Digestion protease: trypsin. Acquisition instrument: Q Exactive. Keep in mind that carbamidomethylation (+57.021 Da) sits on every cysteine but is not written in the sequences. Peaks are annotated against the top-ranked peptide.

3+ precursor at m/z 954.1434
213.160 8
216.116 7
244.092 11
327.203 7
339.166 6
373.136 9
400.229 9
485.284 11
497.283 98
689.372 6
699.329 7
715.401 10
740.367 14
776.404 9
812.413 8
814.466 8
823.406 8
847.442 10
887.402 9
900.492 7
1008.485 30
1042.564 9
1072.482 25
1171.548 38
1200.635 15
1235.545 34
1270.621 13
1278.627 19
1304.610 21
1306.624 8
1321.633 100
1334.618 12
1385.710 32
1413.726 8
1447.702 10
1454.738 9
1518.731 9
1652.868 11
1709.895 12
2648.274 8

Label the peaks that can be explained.
497.283 (y5); 1171.548 (y11-CH4SO); 1235.545 (y11); 1008.485 (y10-CH4SO); 1072.482 (y10); 740.367 (y7); 1270.621 (b23-H2O++); 1334.618 (y12); 244.092 (int. NE); 1447.702 (y13); 1518.731 (y14); 1454.738 (y14-CH4SO); 887.402 (y8); 373.136 (int. NEE); 400.229 (y4); 2648.274 (y24); 213.160 (b2); 1413.726 (b13); 812.413 (b7); 823.406 (y8-CH4SO); 699.329 (b6); 327.203 (b3)

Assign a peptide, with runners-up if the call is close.
- VINEENISESKVALVYGQM(ox)NEPPGAR (confidence 99%)

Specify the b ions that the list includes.
b2, b3, b6, b7 and b13.

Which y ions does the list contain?
y4, y5, y7, y8, y10, y11, y12, y13, y14 and y24.

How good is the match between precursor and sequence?
Calculated m/z 954.1430 implies an error of +0.4 ppm.

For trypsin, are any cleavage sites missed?
The peptide has 1, after K11.